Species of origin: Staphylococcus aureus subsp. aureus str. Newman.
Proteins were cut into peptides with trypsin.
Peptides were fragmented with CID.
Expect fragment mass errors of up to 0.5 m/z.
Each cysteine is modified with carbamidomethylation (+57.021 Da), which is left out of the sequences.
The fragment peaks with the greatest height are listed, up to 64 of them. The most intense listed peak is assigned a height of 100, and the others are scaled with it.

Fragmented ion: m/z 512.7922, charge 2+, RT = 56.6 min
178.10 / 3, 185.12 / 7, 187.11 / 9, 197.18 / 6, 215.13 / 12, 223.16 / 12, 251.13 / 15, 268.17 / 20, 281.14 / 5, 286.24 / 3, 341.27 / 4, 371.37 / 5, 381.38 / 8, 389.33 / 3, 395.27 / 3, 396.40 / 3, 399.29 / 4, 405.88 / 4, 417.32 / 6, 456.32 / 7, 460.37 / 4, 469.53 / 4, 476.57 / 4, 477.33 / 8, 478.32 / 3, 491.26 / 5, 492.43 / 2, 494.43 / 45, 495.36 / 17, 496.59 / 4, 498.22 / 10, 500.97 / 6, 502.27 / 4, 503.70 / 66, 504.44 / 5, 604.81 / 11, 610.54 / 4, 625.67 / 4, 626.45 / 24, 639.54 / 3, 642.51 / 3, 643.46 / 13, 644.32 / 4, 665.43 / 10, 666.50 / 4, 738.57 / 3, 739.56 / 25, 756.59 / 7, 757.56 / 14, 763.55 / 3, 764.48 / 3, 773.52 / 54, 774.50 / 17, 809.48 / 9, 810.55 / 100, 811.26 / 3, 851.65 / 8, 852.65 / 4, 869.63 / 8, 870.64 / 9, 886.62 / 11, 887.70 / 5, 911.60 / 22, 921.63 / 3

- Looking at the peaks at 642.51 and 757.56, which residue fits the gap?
  Measured gap 115.05 versus residue mass 115.03: a match to aspartate (D).

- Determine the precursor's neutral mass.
  1023.570 Da [(m/z − 1.00728) × 2].

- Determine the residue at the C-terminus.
  Lysine, written K.

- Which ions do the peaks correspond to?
  498.22 y4, 626.45 y5 +Q, 739.56 y6 +L, 810.55 y7 +A, 911.60 y8 +T, 215.13 b2 +IT, 286.24 b3 +A, 399.29 b4 +L, 642.51 b6 +QD, 757.56 b7 +D, 870.64 b8 +I, 197.18 b2-18, 381.38 b4-18, 187.11 a2, 371.37 a4, 268.17 y2 or b3-18, 503.70 precursor-18^2

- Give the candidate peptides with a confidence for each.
  ITALQDDIK(+8.01)
How sure: near certain
Also possible: none found